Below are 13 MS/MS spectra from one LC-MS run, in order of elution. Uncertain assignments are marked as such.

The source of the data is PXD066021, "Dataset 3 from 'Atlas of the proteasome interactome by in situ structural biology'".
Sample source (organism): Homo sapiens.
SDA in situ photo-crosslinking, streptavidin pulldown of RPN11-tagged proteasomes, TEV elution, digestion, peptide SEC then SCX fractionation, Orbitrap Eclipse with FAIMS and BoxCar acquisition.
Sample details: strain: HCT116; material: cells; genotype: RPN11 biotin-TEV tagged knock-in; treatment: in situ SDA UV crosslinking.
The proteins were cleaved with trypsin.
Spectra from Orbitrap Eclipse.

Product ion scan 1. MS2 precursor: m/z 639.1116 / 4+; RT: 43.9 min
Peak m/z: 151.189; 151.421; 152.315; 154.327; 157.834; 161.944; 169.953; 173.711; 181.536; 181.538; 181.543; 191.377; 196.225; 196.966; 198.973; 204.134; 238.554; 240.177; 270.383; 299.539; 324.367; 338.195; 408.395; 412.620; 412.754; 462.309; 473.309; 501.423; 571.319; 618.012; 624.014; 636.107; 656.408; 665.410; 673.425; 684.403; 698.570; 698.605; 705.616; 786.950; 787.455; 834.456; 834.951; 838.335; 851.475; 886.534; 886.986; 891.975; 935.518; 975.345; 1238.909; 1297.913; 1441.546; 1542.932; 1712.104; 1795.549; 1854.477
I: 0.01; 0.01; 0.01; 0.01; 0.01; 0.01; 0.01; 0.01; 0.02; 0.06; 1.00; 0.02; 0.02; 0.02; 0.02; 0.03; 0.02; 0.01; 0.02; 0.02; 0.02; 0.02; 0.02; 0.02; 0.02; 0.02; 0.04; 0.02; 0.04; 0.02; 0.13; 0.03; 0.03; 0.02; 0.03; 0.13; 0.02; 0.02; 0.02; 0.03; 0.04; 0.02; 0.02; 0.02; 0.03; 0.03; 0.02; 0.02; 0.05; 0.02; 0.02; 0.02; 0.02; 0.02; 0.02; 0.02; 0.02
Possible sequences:
#1 ALRETLPAEQDLTTKNVSIGIVGK	90%
Residues whose order the peaks leave open: A1-T5, Q10-D11, L12-K15, N16-V17, S18-I19, G20-V22, G23-K24
Explained peaks:
204.134: y2
473.309: y5
571.319: b5
624.014: y18^3
656.408: a6
665.410: y13^2
673.425: y7
684.403: b6
786.950: y15^2
787.455: y15^2+i
834.456: b15^2
834.951: b15^2+i
851.475: y16^2
886.534: y9
886.986: y17^2
935.518: y18^2

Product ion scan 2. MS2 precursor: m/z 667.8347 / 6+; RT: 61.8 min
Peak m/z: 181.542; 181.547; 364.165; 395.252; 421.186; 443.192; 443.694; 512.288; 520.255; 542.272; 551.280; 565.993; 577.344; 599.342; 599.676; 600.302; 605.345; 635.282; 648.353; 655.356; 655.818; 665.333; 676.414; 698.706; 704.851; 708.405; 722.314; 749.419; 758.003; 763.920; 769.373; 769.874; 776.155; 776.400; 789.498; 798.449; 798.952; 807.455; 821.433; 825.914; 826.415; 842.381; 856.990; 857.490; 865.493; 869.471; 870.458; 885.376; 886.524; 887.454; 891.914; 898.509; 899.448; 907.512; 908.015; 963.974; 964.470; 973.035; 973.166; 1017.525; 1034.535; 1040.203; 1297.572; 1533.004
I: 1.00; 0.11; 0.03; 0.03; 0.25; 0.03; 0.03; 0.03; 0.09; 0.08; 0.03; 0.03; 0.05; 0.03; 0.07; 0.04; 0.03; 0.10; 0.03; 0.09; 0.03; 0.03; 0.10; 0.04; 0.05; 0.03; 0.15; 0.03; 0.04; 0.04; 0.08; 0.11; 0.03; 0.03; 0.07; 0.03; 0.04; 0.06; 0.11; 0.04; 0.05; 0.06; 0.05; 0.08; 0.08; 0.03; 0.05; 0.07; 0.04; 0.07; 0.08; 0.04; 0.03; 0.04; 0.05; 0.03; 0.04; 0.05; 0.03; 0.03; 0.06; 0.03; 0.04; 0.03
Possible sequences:
#1 YQIHIPLPPKIDPTVTMM(ox)QVEEKPDVTYSDVGGC(cam)K	85%
#2 YQIHIPLPPKIDPTVTM(ox)MQVEEKPDVTYSDVGGC(cam)K	15%
The peaks do not settle the modification site.
Residues whose order the peaks leave open: Y1-H4, P6-L7, P8-D12, P13-T14, M18-Q19, E21-K23, P24-D25, V26-T27, G33-K35
Explained peaks under the best match:
364.165: y3
421.186: y4
443.192: y8^2
443.694: y8^2+i
520.255: y5
542.272: b4
605.345: b16^3
635.282: y6
655.356: b5
708.405: b12^2
722.314: y7
798.449: b14-H2O^2
798.952: b14-H2O^2+i
807.455: b14^2
842.381: y15^2
856.990: b15^2
857.490: b15^2+i
865.493: b7
885.376: y8
891.914: y16^2
898.509: b16-H2O^2
907.512: b16^2
908.015: b16^2+i
973.035: b17^2
973.166: b25^3
1297.572: y12

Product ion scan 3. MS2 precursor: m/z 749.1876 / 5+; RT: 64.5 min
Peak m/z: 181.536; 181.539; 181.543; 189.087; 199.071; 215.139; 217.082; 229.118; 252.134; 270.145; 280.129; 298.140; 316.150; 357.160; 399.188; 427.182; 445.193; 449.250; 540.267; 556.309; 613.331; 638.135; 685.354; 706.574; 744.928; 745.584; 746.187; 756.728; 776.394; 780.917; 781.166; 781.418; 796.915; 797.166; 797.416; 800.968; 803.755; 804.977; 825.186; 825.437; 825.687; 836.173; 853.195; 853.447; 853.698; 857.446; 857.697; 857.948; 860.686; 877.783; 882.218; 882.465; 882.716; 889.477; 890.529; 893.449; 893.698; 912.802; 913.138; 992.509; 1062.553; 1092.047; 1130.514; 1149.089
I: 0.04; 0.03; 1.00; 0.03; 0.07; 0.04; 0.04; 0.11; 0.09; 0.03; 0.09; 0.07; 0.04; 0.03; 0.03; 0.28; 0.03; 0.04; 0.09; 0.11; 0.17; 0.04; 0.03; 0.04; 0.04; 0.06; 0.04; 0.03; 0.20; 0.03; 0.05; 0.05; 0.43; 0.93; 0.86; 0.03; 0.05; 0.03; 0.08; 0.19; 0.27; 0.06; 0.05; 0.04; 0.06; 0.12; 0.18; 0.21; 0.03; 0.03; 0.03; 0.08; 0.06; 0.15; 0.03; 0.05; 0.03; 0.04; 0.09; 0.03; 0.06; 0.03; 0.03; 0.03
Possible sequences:
#1 ESVELPLTHPEYYEEM(ox)GIKPPKGVILYGPPGTGK	90%
Residues whose order the peaks leave open: E1-S2, L5-H9, P10-I18, K19-I25, P29-K34
Explained peaks:
189.087: a2
199.071: b2-H2O
217.082: b2
270.145: y6-NH3^2
298.140: b3-H2O
316.150: b3
427.182: b4-H2O
445.193: b4
540.267: b5-H2O
556.309: y6
613.331: y7
745.584: precursor-H2O^5
776.394: y8
804.977: y16^2
889.477: y9
912.802: y25^3
913.138: y25^3+i

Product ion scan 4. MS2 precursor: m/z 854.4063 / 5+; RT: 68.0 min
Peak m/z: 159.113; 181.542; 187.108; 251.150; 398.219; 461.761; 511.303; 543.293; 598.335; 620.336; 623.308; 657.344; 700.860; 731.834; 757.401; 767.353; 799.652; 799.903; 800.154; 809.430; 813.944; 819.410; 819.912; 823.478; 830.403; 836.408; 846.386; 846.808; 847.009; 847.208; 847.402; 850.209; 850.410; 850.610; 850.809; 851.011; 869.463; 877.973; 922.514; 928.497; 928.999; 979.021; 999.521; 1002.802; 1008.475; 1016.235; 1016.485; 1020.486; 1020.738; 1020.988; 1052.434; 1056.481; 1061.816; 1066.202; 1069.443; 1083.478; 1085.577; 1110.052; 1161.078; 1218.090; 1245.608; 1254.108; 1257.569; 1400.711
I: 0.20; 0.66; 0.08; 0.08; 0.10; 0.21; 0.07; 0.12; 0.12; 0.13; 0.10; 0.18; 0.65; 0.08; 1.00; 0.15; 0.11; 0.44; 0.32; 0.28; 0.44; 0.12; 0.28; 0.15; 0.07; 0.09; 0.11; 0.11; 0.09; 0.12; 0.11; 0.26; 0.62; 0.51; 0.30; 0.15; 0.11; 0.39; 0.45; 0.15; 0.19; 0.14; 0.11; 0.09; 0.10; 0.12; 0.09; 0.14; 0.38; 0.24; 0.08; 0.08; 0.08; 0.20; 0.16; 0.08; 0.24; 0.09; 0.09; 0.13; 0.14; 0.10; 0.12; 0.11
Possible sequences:
#1 IHFISPNIYC(cam)C(cam)GAGTAADTDM(ox)TTQLISSNLELHSLSTGR	99%
Residues whose order the peaks leave open: I1-H2, P6-N7, C11-G12, G14-T15, D18-T19, D20-M21, S28-L30, E31-L32, S34-R39
Explained peaks:
251.150: b2
398.219: b3
461.761: b8^2
511.303: b4
543.293: b9^2
598.335: b5
620.336: y6
623.308: b10^2
657.344: y12^2
700.860: y13^2
731.834: b12^2
757.401: y7
767.353: b13^2
809.430: b7
813.944: y15^2
846.386: b15^2
850.809: precursor-H2O^5
851.011: precursor-H2O^5+i
869.463: y16-NH3^2
877.973: y16^2
922.514: b8
928.497: y17^2
928.999: y17^2+i
979.021: y18^2
999.521: y9
1008.475: y29^3
1061.816: y30^3
1085.577: b9
1110.052: y20^2
1218.090: y22^2
1245.608: b10
1400.711: y13

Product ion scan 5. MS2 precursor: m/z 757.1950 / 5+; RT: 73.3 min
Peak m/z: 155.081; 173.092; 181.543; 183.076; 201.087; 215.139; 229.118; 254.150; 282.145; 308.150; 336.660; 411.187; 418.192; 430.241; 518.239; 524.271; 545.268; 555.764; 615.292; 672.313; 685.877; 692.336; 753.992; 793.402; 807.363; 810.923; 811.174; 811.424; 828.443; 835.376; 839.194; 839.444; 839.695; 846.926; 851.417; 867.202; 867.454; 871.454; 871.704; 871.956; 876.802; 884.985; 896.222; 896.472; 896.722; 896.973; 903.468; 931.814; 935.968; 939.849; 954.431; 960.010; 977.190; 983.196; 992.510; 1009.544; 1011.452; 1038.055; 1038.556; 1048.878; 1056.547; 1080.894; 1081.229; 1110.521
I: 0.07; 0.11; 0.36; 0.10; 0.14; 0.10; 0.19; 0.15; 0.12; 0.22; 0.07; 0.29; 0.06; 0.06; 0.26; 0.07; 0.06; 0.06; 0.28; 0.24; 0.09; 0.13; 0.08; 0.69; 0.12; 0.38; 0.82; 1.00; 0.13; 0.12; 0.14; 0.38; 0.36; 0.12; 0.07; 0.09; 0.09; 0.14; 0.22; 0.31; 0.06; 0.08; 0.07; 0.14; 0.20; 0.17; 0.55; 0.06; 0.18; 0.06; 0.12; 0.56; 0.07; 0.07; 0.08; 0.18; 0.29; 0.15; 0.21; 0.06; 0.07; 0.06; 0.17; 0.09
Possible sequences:
#1 EAVELPLTHFELYKQIGIDPPRGVLMYGPPGC(cam)GK	90%
Residues whose order the peaks leave open: E1-A2, V3-L5, P6-E11, L12-K14, G17-D19, P20-M26, P30-K34
Explained peaks:
173.092: a2
183.076: b2-H2O
201.087: b2
282.145: b3-H2O
308.150: y6^2
336.660: y7^2
411.187: b4-H2O
418.192: y8^2
518.239: y5
524.271: b5-H2O
615.292: y6
672.313: y7
793.402: y15^2
835.376: y8
839.444: y23^3
935.968: y18^2
983.196: b26^3
992.510: y19^2
1056.547: y20^2
1080.894: y29^3
1081.229: y29^3+i

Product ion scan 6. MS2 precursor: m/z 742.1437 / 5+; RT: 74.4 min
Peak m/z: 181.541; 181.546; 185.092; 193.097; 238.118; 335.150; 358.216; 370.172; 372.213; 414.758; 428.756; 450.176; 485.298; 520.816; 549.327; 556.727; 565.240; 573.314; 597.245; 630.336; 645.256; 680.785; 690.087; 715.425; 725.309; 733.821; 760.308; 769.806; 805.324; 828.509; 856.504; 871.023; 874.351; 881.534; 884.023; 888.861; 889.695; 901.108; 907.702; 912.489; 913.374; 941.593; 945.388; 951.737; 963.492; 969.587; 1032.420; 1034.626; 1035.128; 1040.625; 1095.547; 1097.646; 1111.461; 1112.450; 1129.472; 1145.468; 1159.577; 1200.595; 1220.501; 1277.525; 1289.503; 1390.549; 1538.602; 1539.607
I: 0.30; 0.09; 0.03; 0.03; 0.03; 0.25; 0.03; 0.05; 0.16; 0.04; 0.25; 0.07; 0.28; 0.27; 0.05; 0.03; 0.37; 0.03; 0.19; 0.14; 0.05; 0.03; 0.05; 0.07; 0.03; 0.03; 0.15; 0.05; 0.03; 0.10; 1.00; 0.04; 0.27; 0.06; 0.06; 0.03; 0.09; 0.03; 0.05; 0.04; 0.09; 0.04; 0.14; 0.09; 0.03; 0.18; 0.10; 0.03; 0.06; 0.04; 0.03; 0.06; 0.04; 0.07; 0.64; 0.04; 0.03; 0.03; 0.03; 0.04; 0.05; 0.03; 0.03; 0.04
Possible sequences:
#1 RPYGVGLLIAGYDDM(ox)GPHIFQTC(cam)PSANYFDC(cam)R	98%
Residues whose order the peaks leave open: R1-V5, Y12-Q21, C31-R32
Explained peaks:
185.092: internal-PS
335.150: y2
370.172: internal-PSAN
372.213: b7^2
428.756: b8^2
450.176: y3
485.298: b9^2
520.816: b10^2
549.327: b11^2
556.727: y9-NH3^2
565.240: y9^2
573.314: b5
597.245: y4
630.336: b6
645.256: y10^2
760.308: y5
828.509: a8
856.504: b8
874.351: y6
889.695: y22^3
913.374: y23^3
941.593: a9
945.388: y7
969.587: b9
1032.420: y8
1040.625: b10
1097.646: b11
1111.461: y9-H2O
1112.450: y9-NH3
1129.472: y9
1200.595: b22-H2O^2
1289.503: y10
1390.549: y11

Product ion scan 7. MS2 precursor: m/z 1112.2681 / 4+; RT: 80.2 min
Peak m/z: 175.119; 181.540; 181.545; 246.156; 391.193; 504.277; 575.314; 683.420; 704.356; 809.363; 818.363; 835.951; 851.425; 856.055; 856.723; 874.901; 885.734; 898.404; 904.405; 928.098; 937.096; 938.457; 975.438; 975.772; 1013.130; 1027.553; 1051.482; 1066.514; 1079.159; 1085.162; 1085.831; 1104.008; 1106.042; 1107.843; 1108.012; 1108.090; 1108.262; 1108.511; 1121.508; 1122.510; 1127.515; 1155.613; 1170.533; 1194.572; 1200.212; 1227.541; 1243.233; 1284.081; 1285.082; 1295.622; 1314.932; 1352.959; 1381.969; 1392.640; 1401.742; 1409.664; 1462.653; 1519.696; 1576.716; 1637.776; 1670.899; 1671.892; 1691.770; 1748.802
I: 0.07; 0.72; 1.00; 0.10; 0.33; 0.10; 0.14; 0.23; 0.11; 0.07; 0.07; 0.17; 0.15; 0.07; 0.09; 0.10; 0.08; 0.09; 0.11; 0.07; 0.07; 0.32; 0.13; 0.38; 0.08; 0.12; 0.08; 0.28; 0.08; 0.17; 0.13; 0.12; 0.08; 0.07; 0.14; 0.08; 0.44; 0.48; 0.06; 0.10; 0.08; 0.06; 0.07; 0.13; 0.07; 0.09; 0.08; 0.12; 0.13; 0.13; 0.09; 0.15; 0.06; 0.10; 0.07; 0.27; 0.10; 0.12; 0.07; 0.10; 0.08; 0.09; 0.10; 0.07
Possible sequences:
#1 (pyro)-QTGRPEMVVGWYHSHPGFGC(cam)WLSGVDINTQQSFEALSER	90%
Residues whose order the peaks leave open: Q1-H15, P16-W21, S23-V25, S37-E38
Explained peaks:
175.119: y1
391.193: y3
504.277: y4
575.314: y5
704.356: y6
818.363: b21^3
851.425: y7
856.055: b22^3
874.901: b15^2
937.096: b25^3
938.457: y8
975.438: b26^3
975.772: b26^3+i
1013.130: b27^3
1066.514: y9
1108.012: precursor-NH3^4
1108.262: precursor-NH3^4+i
1108.511: precursor-NH3^4+2i
1127.515: b30^3
1194.572: y10
1295.622: y11
1314.932: b35^3
1392.640: y12-NH3
1409.664: y12
1462.653: b26^2
1637.776: y14
1748.802: b15

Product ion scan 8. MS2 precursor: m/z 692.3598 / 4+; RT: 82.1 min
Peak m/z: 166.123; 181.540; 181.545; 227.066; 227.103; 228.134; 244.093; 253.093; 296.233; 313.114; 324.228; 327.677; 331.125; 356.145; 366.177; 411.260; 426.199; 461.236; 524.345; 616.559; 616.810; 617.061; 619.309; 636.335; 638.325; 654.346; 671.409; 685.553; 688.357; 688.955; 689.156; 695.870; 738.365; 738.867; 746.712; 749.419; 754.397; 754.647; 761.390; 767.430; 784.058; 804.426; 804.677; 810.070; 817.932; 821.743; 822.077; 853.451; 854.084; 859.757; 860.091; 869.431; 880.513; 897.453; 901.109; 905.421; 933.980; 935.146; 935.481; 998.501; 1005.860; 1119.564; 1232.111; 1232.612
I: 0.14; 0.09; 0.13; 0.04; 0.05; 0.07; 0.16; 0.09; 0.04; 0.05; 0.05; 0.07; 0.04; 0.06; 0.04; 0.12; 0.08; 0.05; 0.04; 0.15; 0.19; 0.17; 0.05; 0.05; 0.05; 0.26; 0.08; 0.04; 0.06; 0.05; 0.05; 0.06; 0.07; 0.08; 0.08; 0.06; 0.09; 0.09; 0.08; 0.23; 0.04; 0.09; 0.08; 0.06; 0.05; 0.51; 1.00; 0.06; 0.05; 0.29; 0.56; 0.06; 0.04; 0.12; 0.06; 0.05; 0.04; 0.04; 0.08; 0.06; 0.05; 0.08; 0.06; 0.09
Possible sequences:
#1 DHIIDDALVRLEMIAM(ox)ENPADLKK	90%
Residues whose order the peaks leave open: D1-H2, I4-E12, M16-N18, P19-K24
Explained peaks:
253.093: b2
366.177: b3
671.409: y6
695.870: b12^2
761.390: b13^2
817.932: b14^2
853.451: b15^2

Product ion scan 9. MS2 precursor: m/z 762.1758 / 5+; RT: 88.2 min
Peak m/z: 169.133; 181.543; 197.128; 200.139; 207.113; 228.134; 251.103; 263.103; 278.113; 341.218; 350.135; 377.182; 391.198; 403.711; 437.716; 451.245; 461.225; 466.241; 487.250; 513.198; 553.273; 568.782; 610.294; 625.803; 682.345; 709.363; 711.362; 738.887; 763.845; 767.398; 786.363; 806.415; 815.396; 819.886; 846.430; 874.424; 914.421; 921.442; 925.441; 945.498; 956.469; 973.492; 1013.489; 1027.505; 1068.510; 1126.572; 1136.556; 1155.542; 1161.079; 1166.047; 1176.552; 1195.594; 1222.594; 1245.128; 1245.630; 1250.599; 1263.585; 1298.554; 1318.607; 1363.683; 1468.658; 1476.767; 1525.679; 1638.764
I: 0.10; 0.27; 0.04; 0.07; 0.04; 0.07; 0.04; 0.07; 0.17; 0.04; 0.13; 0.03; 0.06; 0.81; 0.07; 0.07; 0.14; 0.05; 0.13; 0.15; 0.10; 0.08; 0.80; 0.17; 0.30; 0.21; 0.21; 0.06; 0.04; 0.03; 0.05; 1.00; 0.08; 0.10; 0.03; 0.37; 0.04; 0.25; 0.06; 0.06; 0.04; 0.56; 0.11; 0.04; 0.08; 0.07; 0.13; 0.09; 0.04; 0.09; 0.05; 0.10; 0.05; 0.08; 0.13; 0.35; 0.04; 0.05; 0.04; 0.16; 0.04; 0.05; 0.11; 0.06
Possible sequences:
#1 RFFPYYVYNIIGGLDEEGKGAVYSFDPVGSYQR	99%
Residues whose order the peaks leave open: R1-F3, P4-Y5, G13-A21, Y31-R33
Explained peaks:
169.133: internal-PV-CO
197.128: internal-PV
200.139: internal-NI-CO
228.134: internal-NI
251.103: internal-YS
263.103: internal-FD
278.113: internal-YN
341.218: internal-NII
350.135: internal-SFD
377.182: internal-VYN
391.198: internal-YNI
403.711: y7^2
437.716: b6^2
451.245: b3
461.225: y8^2
466.241: y3
487.250: b7^2
513.198: internal-YSFD
553.273: y4
568.782: b8^2
610.294: y5
625.803: b9^2
682.345: b10^2
709.363: y6
711.362: b5
738.887: b11^2
767.398: b12^2
806.415: y7
815.396: y23^3
846.430: a6
874.424: b6
921.442: y8
945.498: a7
956.469: b7-NH3
973.492: b7
1068.510: y9
1136.556: b8
1155.542: y10
1166.047: y22^2
1195.594: b21^2
1222.594: y23^2
1245.128: b22^2
1245.630: b22^2+i
1250.599: b9
1318.607: y11
1363.683: b10
1476.767: b11

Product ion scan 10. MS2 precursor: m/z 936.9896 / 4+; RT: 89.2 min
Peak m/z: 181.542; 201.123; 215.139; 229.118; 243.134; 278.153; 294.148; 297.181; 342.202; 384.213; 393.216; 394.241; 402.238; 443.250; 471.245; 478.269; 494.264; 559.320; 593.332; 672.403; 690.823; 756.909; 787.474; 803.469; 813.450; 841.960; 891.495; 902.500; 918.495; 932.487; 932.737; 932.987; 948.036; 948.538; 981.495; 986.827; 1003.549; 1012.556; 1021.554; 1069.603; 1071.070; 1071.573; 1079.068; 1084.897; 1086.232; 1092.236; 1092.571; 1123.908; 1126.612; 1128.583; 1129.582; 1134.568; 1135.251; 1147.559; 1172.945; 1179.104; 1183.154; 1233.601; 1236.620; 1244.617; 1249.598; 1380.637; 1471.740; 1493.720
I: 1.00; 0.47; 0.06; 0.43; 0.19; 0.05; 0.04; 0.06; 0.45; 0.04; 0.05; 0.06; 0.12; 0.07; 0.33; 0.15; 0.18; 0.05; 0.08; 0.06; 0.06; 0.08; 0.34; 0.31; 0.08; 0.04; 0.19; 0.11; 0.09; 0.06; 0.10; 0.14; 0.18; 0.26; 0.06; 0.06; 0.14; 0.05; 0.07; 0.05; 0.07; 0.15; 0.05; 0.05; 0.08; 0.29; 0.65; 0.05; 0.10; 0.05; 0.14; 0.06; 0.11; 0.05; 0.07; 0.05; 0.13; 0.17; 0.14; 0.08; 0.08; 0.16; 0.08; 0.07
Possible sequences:
#1 DLLEPGC(cam)SVLLNHKVHAVIGVLMDDTDPLVTVM(ox)K	90%
Residues whose order the peaks leave open: D1-L2, P5-V21, D25-T26, P28-L29, M33-K34
Explained peaks:
201.123: a2
215.139: internal-LE-CO
229.118: b2
243.134: internal-LE
294.148: y2
342.202: b3
393.216: y3
402.238: y7^2
443.250: a4
471.245: b4
494.264: y4
593.332: y5
690.823: y12^2
803.469: y7
918.495: y8
932.487: precursor-H2O^4
932.737: precursor-NH3^4
932.987: precursor-NH3^4+i
981.495: b27^3
1092.236: y30^3
1092.571: y30^3+i
1126.612: b21^2
1134.568: y10
1135.251: y31^3
1172.945: y32^3
1183.154: b22^2
1249.598: y11
1380.637: y12
1471.740: b27^2
1493.720: y13

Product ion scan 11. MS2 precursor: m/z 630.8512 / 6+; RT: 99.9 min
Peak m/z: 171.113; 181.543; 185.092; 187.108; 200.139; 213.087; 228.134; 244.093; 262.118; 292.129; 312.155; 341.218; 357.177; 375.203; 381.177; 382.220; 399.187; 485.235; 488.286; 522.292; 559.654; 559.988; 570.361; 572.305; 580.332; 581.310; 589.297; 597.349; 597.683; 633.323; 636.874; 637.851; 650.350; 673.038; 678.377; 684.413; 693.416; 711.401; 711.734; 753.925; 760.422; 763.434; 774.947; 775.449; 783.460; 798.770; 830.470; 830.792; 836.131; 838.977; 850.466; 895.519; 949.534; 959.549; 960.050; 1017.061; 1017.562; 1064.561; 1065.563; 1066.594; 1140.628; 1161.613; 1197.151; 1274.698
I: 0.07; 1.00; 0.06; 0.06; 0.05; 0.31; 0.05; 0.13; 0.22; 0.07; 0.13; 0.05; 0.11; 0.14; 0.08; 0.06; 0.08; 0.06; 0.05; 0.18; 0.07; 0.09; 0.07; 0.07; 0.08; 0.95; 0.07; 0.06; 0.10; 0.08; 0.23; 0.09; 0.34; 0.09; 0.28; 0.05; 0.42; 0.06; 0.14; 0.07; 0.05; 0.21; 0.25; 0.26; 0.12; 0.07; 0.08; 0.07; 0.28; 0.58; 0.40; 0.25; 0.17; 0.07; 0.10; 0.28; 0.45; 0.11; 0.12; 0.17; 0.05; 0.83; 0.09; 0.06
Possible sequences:
#1 VATGKLPINHQIIYQLQDVFNLLPDVSLQEFVK	99%
Residues whose order the peaks leave open: V1-A2, T3-L6, P7-Q11, E30-K33
Explained peaks:
171.113: b2
185.092: internal-PD-CO
187.108: internal-VS
200.139: internal-IN-CO
213.087: internal-PD
228.134: internal-IN
244.093: internal-QD
262.118: internal-FN
292.129: internal-YQ
312.155: internal-PDV
341.218: internal-NLL
357.177: internal-LQD
375.203: internal-FNL
382.220: y6^2
399.187: internal-PDVS
485.235: internal-QLQD
488.286: internal-FNLL
522.292: y4
559.654: b15^3
559.988: b15^3+i
570.361: b6
572.305: y10-H2O^2
580.332: b11^2
581.310: y10^2
597.349: b16^3
597.683: b16^3+i
633.323: y5-NH3
636.874: b12^2
637.851: y11^2
650.350: y5
678.377: b18^3
684.413: b13-H2O^2
693.416: b13^2
711.401: b19^3
711.734: b19^3+i
760.422: b20^3
763.434: y6
774.947: b14^2
775.449: b14^2+i
830.470: b15-NH3^2
836.131: b22^3
838.977: b15^2
850.466: y7
895.519: b16^2
949.534: y8
959.549: b17^2
960.050: b17^2+i
1017.061: b18^2
1017.562: b18^2+i
1064.561: y9
1065.563: y9+i
1066.594: b19^2
1161.613: y10
1197.151: b21^2
1274.698: y11

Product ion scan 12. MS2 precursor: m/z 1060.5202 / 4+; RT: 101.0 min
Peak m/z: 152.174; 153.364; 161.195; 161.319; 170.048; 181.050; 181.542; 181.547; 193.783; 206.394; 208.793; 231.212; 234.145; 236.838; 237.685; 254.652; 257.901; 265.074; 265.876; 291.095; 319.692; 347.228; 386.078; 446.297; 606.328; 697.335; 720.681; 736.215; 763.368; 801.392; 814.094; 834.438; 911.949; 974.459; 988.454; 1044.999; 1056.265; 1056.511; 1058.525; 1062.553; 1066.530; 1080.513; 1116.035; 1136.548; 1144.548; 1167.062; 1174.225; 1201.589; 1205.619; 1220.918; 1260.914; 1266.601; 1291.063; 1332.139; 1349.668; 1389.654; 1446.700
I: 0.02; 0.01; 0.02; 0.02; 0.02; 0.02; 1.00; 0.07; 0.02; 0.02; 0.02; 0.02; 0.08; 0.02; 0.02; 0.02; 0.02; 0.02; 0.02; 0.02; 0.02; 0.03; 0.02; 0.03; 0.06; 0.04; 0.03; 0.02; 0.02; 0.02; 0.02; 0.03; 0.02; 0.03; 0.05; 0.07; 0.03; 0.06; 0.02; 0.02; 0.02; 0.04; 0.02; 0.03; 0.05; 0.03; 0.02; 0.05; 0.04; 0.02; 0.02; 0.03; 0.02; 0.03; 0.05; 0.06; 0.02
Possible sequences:
#1 FRPDMEEEEAKNLVSEAIAAGIFNDLGSGSNIDLC(cam)VISK	90%
Residues whose order the peaks leave open: F1-A17, I22-L26, G27-S28, G29-I32, S38-K39
Explained peaks:
234.145: y2
347.228: y3
446.297: y4
606.328: y5
720.681: b19^3
763.368: b21^3
834.438: y7
988.454: b17^2
1044.999: b18^2
1056.265: precursor-NH3^4
1056.511: precursor-NH3^4+i
1080.513: b19^2
1116.035: b20^2
1144.548: b21^2
1174.225: b33^3
1205.619: y11
1349.668: y13

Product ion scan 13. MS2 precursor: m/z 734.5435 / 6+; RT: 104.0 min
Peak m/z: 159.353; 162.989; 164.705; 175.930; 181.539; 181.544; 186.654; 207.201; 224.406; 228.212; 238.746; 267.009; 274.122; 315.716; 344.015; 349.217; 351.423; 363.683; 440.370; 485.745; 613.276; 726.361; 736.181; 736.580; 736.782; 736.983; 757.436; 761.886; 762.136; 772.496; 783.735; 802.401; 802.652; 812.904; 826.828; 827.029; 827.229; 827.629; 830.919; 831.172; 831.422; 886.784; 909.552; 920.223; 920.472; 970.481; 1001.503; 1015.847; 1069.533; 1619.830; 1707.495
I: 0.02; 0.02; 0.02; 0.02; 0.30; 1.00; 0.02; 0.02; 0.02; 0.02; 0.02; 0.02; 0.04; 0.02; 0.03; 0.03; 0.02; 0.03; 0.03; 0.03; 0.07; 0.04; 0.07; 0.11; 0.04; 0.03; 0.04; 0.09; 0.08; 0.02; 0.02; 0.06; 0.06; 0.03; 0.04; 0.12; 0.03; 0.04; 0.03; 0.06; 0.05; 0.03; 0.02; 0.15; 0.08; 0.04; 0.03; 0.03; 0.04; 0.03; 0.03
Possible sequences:
#1 LC(cam)PGGQLPFLLYGTEVHTDTNKIEEFLEAVLC(cam)PPRYPK	60%
#2 none of these	40%
Explained peaks:
274.122: b2
613.276: b6
726.361: b7
757.436: y6
970.481: b9
1069.533: y27^3